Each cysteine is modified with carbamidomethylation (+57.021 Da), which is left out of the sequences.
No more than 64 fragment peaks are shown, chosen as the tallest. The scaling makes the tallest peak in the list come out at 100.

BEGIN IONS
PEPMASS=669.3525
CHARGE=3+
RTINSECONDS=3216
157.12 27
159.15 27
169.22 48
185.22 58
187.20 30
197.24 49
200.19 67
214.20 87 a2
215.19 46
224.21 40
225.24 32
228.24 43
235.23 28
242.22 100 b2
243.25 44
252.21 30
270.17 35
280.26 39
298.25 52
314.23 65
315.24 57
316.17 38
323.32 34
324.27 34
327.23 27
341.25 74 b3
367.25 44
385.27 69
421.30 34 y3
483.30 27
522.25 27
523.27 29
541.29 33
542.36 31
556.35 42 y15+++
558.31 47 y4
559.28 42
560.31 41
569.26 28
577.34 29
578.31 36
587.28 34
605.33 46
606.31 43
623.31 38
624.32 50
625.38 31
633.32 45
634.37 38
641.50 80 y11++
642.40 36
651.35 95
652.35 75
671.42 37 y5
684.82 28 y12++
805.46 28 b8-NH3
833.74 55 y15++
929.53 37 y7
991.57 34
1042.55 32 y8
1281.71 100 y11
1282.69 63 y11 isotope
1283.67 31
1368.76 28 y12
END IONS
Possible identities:
- QLVPSLSPAALEELHNCK	confident, 99%
PTMs: only the fixed ones; Protein match: RNA-editing complex protein nuclease, putative KREPB1 (KREPB1, Q4GZ50); Residues: 543-560; Taxon: Trypanosoma brucei

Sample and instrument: Sample species: Trypanosoma brucei. Recorded for this sample: strain: procyclic form 29-13; material: mitochondrial extract; extract: streptavidin pulldown of biotinylated proteins; genotype: RESC6-TurboID, RESC14 RNAi. Cleaved with trypsin. MS instrument: Orbitrap Fusion Lumos | fragmentation: HCD. The fragment scans are low resolution (about ±0.5 m/z).